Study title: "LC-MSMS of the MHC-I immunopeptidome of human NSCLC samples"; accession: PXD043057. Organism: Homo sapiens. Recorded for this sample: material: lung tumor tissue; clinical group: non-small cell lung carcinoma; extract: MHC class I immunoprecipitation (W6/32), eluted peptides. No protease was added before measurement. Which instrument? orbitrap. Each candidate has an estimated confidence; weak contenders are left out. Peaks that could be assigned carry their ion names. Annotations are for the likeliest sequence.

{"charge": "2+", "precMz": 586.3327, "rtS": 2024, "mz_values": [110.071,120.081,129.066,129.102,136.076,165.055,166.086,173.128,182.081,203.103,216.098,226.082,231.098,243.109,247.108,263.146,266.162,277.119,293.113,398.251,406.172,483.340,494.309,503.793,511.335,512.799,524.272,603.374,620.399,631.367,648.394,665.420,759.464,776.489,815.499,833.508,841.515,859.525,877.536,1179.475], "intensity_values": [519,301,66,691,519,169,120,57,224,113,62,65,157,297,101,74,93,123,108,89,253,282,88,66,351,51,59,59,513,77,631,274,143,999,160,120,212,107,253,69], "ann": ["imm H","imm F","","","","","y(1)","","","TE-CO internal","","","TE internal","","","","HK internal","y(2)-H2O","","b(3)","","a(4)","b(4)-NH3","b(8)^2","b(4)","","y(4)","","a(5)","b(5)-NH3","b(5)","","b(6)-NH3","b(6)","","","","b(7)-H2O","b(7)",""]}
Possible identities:
  RLQLHKTEF, very strong
Modified residues: none
Elemental formula: C53H86N16O14
Calculated monoisotopic mass: 1170.6509 Da
Mass error: -0.1 ppm
Matched intensity: 58%
Bonds covered: 6 of 8
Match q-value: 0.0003
Source protein: Calcipressin-1 (RCAN1, P53805)
Protein positions: 123-131
Observed mass: 1170.651 Da